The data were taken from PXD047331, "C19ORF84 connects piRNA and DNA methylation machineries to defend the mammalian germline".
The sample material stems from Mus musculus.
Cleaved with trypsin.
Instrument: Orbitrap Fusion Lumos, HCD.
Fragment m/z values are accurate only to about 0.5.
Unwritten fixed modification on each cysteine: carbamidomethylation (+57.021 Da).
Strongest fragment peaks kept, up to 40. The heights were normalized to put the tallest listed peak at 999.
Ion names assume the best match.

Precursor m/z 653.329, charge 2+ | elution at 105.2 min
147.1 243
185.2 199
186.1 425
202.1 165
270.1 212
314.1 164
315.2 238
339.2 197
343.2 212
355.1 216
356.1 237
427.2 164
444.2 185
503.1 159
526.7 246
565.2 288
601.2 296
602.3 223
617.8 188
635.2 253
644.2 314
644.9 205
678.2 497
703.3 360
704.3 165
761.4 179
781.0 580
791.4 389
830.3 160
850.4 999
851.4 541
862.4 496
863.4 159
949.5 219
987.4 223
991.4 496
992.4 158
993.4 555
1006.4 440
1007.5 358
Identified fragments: 565.2 y4; 678.2 y5 +L; 791.4 y6 +L; 862.4 y7 +A; 991.4 y8 +E; 202.1 b2 +NS; 315.2 b3 +L; 444.2 b4 +E; 427.2 b4-17; 644.2 precursor-18^2; 863.4 y7 M+1; 992.4 y8 M+1
First choice: NSLEALLQDM(+15.99)R (0.99)
Mods: oxidation on M10
Formula: C53H92N16O20S
Theoretical neutral mass: 1304.6395 Da
Explained intensity: 30%
Backbone bonds with an ion: 6 of 10
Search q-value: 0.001
Source protein: Serine/threonine-protein kinase VRK3 (Vrk3, Q8K3G5)
Position in protein: 430-440
Protein's organism: Mus musculus